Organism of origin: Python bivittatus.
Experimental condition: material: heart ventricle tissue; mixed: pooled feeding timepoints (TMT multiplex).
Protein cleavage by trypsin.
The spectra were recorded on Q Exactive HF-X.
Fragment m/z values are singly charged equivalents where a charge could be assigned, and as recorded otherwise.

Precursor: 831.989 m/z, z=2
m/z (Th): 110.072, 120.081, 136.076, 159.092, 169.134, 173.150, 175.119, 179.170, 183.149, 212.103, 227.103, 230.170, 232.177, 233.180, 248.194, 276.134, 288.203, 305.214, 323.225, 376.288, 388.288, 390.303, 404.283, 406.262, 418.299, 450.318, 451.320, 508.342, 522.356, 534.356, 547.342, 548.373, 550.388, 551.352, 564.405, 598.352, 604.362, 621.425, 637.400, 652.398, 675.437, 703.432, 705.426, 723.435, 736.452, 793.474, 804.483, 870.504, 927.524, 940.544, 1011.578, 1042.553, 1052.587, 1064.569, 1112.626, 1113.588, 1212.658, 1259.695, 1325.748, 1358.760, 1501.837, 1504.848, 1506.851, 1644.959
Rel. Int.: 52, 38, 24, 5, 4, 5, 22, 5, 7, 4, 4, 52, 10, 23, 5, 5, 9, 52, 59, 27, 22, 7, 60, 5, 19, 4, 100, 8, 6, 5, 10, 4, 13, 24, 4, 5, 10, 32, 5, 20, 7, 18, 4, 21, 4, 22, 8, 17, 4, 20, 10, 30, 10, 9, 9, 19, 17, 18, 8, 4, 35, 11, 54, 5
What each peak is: 451.320 is y1; 550.388 is y2; 621.425 is y3; 736.452 is y4; 793.474 is y5; 940.544 is y6; 1011.578 is y7; 1112.626 is y8; 1259.695 is y9; 404.283 is b1; 551.352 is b2; 652.398 is b3; 723.435 is b4; 870.504 is b5; 927.524 is b6; 1042.553 is b7; 1113.588 is b8; 1212.658 is b9; 705.426 is b4-H2O; 376.288 is a1; 276.134 is int AFG; 120.081 is imm. F; 305.214 is tag ion
Assignment: (tmtpro)-VFTAFGDAVK(tmtpro)
Certainty: 99%
Modified residues: a TMTpro tag on the N-terminus and a TMTpro tag on K10
Molecular formula: C66[13C]14H125N13[15N]4O20
Monoisotopic mass: 1661.9638 Da
Bond coverage: 9 of 9
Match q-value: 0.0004
Protein: Hemoglobin subunit beta-like (LOC103062685, A0A9F2RFP6)
Position in protein: 68-77
Neutral mass: 1661.963 Da